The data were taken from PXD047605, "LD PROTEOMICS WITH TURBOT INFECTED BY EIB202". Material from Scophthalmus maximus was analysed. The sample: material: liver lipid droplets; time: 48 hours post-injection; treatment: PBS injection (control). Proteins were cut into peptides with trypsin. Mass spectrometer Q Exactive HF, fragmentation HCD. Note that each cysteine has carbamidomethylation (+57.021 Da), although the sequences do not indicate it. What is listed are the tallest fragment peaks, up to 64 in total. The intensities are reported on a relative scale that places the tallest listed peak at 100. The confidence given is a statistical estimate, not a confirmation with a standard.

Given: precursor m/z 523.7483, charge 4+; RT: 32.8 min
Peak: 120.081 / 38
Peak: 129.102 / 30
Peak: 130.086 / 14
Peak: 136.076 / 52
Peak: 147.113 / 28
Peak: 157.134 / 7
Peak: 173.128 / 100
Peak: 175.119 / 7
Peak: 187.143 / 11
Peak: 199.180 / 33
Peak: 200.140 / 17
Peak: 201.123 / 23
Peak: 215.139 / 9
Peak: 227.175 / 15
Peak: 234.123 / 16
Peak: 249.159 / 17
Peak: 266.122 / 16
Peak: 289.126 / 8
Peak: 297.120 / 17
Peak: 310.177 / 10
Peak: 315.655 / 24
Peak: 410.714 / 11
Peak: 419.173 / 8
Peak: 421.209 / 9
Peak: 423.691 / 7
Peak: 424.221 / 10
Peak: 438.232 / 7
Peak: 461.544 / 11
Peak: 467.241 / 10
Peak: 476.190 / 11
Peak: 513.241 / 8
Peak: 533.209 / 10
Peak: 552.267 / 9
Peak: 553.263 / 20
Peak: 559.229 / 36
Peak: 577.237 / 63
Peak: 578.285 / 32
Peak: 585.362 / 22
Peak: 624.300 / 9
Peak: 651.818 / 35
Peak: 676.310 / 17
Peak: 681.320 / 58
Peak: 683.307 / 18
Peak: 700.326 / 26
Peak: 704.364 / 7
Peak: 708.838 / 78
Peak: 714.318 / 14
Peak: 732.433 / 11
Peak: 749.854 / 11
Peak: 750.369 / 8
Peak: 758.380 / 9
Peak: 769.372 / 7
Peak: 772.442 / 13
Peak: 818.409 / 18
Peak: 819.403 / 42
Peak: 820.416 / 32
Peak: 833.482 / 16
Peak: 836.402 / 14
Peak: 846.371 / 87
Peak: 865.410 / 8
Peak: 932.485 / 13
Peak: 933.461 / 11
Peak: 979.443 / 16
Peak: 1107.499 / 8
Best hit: RM[+15.9949]DGTVNFYRPWDQYK (99%)
Modified residues: oxidation on M2
Calculated mass: 2090.9632 Da
Precursor error: +0.4 ppm
Matched intensity: 42%
Observed mass: 2090.964 Da
Residues the ladder does not order: R1-D3, Y9-R10, P11-W12
Peak identities: immonium F 120.081, y1-H2O 129.102, y1-NH3 130.086, immonium Y 136.076, y1 147.113, b5 2+ 289.126, y2 310.177, b3 419.173, y3-NH3 421.209, y3 438.232, int. FYR 467.241, b4 476.190, b5-CH4SO 513.241, y4 553.263, b5-H2O 559.229, b5 577.237, y8 2+ 578.285, y9 2+ 651.818, b6 676.310, y10-NH3 2+ 700.326, y10 2+ 708.838, y11-NH3 2+ 749.854, y11 2+ 758.380, y6 836.402